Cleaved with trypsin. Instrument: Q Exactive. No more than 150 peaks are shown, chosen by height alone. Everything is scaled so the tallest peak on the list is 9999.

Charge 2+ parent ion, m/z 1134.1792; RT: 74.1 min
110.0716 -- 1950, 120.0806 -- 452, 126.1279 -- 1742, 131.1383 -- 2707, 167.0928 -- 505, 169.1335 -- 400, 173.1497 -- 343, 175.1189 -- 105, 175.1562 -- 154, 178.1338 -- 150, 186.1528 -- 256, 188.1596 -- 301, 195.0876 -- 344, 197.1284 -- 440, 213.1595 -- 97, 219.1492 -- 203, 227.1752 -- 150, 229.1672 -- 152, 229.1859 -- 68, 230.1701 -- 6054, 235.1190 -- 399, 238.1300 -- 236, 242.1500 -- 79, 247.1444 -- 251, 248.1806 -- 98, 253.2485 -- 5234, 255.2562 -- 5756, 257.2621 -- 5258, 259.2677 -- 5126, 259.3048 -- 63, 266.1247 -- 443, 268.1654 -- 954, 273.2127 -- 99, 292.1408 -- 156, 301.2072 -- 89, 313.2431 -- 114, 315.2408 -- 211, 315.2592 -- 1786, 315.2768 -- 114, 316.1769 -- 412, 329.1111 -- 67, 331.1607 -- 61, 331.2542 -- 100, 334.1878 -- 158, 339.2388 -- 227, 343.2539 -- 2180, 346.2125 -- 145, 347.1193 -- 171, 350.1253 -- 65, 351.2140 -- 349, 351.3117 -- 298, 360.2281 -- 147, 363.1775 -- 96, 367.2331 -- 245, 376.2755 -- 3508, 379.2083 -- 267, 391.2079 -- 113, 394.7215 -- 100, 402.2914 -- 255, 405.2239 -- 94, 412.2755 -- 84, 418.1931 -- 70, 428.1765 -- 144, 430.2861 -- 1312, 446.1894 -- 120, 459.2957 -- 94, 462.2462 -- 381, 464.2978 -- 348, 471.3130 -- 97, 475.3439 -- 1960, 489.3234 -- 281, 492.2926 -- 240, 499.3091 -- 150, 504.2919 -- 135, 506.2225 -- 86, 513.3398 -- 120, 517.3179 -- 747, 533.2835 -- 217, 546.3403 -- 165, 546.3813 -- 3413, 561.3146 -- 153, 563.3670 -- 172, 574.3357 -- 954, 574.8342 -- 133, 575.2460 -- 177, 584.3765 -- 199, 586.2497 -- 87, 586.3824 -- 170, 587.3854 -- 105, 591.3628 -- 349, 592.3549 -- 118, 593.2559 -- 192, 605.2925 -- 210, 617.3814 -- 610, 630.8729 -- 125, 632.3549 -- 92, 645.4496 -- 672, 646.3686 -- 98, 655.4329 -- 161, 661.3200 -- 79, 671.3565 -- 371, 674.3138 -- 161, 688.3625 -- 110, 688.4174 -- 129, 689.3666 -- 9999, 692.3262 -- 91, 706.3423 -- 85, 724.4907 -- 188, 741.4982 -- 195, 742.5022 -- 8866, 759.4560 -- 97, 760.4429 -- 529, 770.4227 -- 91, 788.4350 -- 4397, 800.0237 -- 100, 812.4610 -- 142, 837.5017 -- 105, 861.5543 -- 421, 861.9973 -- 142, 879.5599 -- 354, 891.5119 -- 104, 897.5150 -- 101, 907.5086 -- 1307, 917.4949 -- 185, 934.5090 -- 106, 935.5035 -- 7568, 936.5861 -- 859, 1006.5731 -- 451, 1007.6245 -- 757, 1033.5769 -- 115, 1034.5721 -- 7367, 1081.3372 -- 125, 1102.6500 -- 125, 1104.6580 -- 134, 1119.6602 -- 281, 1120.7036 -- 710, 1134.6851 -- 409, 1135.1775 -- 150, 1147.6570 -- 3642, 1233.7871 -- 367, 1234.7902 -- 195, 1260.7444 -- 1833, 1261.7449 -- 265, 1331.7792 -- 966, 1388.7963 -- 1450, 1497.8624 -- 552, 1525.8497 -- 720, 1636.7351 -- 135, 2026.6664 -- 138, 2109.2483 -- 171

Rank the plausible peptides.
[+229.1629]-LSSGDVFVILAGHPVAVK[+229.1629]
Posterior probability: 99%

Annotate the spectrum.
110.0716,immonium H
120.0806,immonium F
126.1279,reporter ion
131.1383,reporter ion
167.0928,int. GH-CO
169.1335,int. PV-CO
195.0876,int. GH
197.1284,int. PV
213.1595,int. VI
219.1492,int. VF-CO
227.1752,int. IL
230.1701,whole tag
235.1190,int. HP
242.1500,int. LAG
247.1444,int. VF
266.1247,int. AGH
268.1654,int. PVA
292.1408,int. GHP
315.2592,a1
334.1878,int. HPV
343.2539,b1
346.2125,int. VFV
347.1193,int. SSGD
360.2281,int. FVI
363.1775,int. AGHP
367.2331,int. PVAV
376.2755,y1
379.2083,int. LAGH
391.2079,int. GHPV
402.2914,a2
405.2239,int. HPVA
412.2755,b2-H2O
430.2861,b2
459.2957,int. VFVI
475.3439,y2
489.3234,a3
499.3091,b3-H2O
517.3179,b3
546.3813,y3
574.3357,b4
645.4496,y4
671.3565,b5-H2O
689.3666,b5
742.5022,y5
760.4429,a6
770.4227,b6-H2O
788.4350,b6
879.5599,y6
907.5086,a7
917.4949,b7-H2O
935.5035,b7
936.5861,y7
1006.5731,a8
1007.6245,y8
1034.5721,b8
1119.6602,a9
1120.7036,y9
1147.6570,b9
1233.7871,y10
1234.7902,y10 13C
1260.7444,b10
1261.7449,b10 13C
1331.7792,b11
1388.7963,b12
1497.8624,a13
1525.8497,b13

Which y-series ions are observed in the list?
y1, y2, y3, y4, y5, y6, y7, y8, y9 and y10.

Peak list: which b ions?
b1, b2, b3, b4, b5, b6, b7, b8, b9, b10, b11, b12 and b13.

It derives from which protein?
Cupin type-1 domain-containing protein (KIW84_055578, A0A9D4WW22, Pisum sativum), residues 359 to 376.